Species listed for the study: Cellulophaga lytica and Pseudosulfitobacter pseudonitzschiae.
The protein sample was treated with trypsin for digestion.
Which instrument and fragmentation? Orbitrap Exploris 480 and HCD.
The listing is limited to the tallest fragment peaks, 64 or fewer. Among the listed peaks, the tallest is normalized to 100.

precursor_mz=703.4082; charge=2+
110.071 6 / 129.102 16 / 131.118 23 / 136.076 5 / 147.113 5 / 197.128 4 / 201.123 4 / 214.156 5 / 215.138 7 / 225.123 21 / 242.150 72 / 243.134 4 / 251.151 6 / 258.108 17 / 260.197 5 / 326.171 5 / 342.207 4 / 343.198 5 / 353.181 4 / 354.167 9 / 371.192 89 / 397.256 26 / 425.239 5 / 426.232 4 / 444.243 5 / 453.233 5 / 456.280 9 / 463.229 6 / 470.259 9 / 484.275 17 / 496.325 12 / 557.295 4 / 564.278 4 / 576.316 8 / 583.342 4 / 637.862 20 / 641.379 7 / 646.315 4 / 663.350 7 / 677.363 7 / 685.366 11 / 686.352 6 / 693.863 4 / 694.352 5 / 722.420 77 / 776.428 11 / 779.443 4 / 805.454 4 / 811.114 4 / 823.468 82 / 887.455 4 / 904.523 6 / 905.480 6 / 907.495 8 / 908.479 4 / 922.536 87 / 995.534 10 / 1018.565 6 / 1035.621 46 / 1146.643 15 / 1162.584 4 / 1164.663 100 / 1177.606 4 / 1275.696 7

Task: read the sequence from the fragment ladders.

Precursor record: m/z 703.4082 | charge 2+ | neutral mass 1404.802 Da.

y series, read from the C-terminus, beginning at water plus a proton (19.018):
y1 147.113: +128.095 = K
y2 260.197: +113.084 = L/I
y3 397.256: +137.059 = H
y4 496.325: +99.069 = V
y6 722.420: +226.095 = a gap, perhaps E + P
y7 823.468: +101.048 = T
y8 922.536: +99.068 = V
y9 1035.621: +113.085 = L/I
y10 1164.663: +129.042 = E
From the last y ion up to MH+: 241.15 = a gap, perhaps L/I + Q

b ladder from the N-terminus, baseline proton = 1.007:
b2 242.150: +241.143 = a gap, perhaps L/I + Q
b3 371.192: +129.042 = E
b4 484.275: +113.083 = L/I
b5 583.342: +99.067 = V

Partial sequence: [gap 241.143]ELVT[gap 226.095]VHLK. L stands for leucine or isoleucine, which have the same mass.

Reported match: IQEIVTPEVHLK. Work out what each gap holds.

The gap of 241.143 is IQ, calculated 241.143.
The gap of 226.095 is PE, calculated 226.095.
Whole peptide: calculated 1404.798 Da, measured 1404.802.

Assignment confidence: confident
Peak assignments: 110.071 (imm. H), 129.102 (y(1)-H2O), 147.113 (y(1)), 201.123 (int. VT), 214.156 (a(2)), 215.138 (int. EI-CO), 225.123 (b(2)-NH3), 242.150 (b(2)), 243.134 (int. EI), 251.151 (int. HL), 258.108 (int. QE), 260.197 (y(2)), 326.171 (int. PEV), 343.198 (a(3)), 353.181 (b(3)-H2O), 354.167 (b(3)-NH3), 371.192 (b(3)), 397.256 (y(3)), 456.280 (a(4)), 463.229 (int. PEVH), 470.259 (int. QEIV), 484.275 (b(4)), 496.325 (y(4)), 576.316 (int. PEVHL), 583.342 (b(5)), 637.862 (y(11)-H2O²⁺), 722.420 (y(6)), 805.454 (y(7)-H2O), 823.468 (y(7)), 904.523 (y(8)-H2O), 922.536 (y(8)), 1035.621 (y(9)), 1146.643 (y(10)-H2O), 1164.663 (y(10)), 1275.696 (y(11)-NH3)